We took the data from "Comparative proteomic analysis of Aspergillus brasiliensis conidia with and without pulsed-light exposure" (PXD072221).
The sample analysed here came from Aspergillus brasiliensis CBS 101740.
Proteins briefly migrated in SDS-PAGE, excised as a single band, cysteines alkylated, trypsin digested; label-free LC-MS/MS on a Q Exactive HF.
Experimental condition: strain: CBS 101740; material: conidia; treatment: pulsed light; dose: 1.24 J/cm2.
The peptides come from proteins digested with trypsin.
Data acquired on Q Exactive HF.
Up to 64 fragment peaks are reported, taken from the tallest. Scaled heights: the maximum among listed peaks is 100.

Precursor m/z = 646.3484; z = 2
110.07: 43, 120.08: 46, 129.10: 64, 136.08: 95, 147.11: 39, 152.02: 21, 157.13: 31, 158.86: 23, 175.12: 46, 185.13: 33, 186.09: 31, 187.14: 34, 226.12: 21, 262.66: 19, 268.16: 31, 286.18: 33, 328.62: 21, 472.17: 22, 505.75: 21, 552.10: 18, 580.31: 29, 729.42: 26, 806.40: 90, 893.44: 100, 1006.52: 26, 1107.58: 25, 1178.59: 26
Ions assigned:
175.12	y1 +R
580.31	y4 +LYE
806.40	y6 +PE
893.44	y7 +S
1006.52	y8 +L
1107.58	y9 +T
1178.59	y10 +A
185.13	b2 +IA
286.18	b3 +T
268.16	b3-H2O
157.13	a2
136.08	immonium Y
Suggested sequence: IATLSPELYER
Est. probability: 0.99
Matched intensity: 56%
Cleavages seen: 7 of 10
Observed mass: 1290.682 Da
Residues whose order the peaks leave open: P6-E7, L8-E10